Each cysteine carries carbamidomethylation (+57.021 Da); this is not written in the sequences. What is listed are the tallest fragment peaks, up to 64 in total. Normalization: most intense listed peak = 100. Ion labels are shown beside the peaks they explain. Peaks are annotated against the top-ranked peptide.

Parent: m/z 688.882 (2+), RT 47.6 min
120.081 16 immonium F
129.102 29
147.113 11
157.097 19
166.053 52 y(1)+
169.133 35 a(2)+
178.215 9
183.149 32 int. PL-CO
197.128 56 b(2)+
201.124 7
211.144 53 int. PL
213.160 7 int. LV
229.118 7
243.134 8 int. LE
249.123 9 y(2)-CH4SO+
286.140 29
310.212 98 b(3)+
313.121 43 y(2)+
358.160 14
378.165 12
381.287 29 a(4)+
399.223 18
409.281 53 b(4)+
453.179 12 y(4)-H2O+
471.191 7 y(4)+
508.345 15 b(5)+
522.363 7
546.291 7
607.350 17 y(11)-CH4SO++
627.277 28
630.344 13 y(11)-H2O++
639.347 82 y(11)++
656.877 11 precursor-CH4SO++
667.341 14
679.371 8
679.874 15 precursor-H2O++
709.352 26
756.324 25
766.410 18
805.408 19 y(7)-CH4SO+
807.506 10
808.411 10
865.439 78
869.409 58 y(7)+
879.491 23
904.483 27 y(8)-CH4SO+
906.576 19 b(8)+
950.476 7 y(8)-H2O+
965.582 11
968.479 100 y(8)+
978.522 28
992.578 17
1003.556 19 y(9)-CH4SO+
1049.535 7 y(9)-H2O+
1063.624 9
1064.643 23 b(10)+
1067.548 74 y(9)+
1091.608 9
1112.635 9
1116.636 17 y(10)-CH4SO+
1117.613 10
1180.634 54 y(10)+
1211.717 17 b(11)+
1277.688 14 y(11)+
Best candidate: VPLVVRLEGTFM[+15.9949]
Match confidence: 0.90
Competing matches: VPLVVLREGTFM[+15.9949] - 0.05
These differ by one swap of neighbours.
Mods: oxidation on M12 | Monoisotopic mass: 1375.7534 Da | Explained intensity: 69% | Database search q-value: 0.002 | Precursor neutral mass: 1375.749 Da

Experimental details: Synthetic tryptic peptides representing human proteins were made in pools of about 1,000 peptides and measured by LC-MS/MS. Runs differ by peptide pool and by fragmentation method (HCD, CID, ETD, EThCD), to build a spectral library for deep-learning spectrum prediction. Conditions of this sample: run type: standard; material: synthetic tryptic peptide pool. Run on Orbitrap Fusion ETD, fragmented with HCD. Sample: chemically synthesised peptides.